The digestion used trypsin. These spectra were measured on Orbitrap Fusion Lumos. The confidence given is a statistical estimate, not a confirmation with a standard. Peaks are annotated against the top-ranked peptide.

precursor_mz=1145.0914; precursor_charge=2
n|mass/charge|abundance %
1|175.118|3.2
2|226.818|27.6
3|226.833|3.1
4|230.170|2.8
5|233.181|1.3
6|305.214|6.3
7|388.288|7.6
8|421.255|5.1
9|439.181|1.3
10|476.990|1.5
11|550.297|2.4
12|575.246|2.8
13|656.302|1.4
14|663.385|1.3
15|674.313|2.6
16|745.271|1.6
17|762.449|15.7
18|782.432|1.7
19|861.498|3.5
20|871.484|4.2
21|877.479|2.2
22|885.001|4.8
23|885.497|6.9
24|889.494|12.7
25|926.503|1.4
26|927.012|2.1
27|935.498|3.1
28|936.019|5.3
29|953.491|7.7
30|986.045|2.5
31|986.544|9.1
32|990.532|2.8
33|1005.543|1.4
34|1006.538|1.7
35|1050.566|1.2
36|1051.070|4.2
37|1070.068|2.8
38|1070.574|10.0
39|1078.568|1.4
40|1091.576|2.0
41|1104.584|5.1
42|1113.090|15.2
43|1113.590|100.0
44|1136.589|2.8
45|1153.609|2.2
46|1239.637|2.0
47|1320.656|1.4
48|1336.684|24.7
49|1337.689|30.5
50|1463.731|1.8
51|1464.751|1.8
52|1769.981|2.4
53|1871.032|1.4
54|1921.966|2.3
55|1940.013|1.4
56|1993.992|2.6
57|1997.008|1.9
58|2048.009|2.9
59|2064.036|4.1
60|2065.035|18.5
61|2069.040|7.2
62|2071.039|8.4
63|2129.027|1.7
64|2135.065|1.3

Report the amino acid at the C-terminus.
Residue: arginine (R).

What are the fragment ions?
175.12 = y1 +R, 421.26 = y3 +FV, 550.30 = y4 +E, 663.39 = y5 +L, 762.45 = y6 +V, 877.48 = y7 +D, 1005.54 = y8 +Q, 1239.64 = y10 +SF, 1336.68 = y11 +P, 885.00 = y12²⁺ +K[TMTpro], 986.05 = y14²⁺ +TT, 953.49 = b5, 927.01 = y13-NH3²⁺, 889.49 = b5-CH4SO, 986.54 = b6-CH4SO, 1463.73 = b10-CH4SO, 1113.09 = prec-CH4SO²⁺, 1136.59 = prec-NH3²⁺, 305.21 = intact tag, 885.50 = y12²⁺ 13C, 1006.54 = y8 13C, 1337.69 = y11 13C

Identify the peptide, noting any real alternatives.
[Acetyl]-M[Oxidation]ETTK[TMTpro]PSFQDVLEFVR, probability 99%

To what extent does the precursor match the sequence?
The theoretical value, m/z 1145.0914, yields a relative error of 0.0 ppm.

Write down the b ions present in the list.
b5.